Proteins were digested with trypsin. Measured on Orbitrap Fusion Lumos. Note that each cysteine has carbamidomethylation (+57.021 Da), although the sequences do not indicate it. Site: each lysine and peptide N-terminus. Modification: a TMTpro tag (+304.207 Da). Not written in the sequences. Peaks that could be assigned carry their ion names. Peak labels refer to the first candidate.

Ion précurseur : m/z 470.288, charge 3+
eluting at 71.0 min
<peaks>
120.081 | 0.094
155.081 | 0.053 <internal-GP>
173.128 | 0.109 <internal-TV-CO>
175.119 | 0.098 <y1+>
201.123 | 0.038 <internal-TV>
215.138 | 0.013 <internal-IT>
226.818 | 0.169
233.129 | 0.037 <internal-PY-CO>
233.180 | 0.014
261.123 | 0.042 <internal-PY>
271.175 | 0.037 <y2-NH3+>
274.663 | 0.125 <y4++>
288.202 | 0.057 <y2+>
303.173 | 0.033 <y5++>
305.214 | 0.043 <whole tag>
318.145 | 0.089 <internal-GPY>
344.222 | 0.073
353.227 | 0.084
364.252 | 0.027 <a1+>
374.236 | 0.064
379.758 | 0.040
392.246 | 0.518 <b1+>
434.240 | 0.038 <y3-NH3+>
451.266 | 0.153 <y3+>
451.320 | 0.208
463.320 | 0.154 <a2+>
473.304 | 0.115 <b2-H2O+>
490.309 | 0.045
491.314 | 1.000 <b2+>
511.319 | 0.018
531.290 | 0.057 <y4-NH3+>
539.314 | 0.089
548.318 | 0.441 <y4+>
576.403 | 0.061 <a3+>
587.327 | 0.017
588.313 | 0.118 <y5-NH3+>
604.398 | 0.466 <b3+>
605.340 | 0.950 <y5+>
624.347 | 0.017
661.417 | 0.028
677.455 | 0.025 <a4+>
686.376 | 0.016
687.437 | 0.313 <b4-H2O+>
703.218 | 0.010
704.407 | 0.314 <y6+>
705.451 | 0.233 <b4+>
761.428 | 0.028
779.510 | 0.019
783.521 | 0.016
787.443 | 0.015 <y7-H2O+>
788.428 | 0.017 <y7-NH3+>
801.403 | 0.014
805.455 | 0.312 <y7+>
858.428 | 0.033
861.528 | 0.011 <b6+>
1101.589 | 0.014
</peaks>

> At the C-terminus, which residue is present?
Arginine (R)

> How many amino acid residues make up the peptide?
Peptide length = 10 residues.

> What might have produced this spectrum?
SVITVGPYLR (secure)

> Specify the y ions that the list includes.
y1, y2, y3, y4, y5, y6 and y7.

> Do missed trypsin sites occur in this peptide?
No missed sites.

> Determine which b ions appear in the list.
b1, b2, b3, b4 and b6.